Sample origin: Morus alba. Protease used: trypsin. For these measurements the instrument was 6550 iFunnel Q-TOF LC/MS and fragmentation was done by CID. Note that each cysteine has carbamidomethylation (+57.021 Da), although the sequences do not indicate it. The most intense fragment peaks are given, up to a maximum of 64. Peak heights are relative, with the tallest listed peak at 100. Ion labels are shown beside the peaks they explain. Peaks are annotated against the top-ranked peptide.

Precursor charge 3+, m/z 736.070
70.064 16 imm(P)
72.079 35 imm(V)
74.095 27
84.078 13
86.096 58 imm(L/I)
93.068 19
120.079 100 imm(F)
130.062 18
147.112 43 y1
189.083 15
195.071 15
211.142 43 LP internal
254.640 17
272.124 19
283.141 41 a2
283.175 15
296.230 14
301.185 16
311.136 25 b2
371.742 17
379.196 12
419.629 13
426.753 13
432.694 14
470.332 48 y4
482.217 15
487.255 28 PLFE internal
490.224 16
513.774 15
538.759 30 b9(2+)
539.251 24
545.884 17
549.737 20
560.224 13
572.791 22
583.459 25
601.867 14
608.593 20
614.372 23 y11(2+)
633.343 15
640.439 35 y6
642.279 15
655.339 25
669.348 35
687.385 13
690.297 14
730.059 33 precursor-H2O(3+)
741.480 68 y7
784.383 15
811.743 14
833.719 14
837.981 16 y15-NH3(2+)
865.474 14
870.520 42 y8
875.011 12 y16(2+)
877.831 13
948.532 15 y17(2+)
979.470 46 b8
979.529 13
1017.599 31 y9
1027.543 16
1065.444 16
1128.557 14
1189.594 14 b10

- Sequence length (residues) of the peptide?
  It has 19 residues.

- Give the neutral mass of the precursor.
  That works out to 2205.188 Da: (m/z − 1.00728) × 3.

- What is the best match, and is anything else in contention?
  FYFGDHVLPLFETGIPLLK [99%]

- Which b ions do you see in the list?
  b2, b8, b9 and b10.

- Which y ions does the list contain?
  y1, y4, y6, y7, y8, y9, y11, y16 and y17.

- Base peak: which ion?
  You are looking at imm(F) at m/z 120.079, which corresponds to the immonium ion of phenylalanine.

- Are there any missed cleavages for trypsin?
  Count: 0.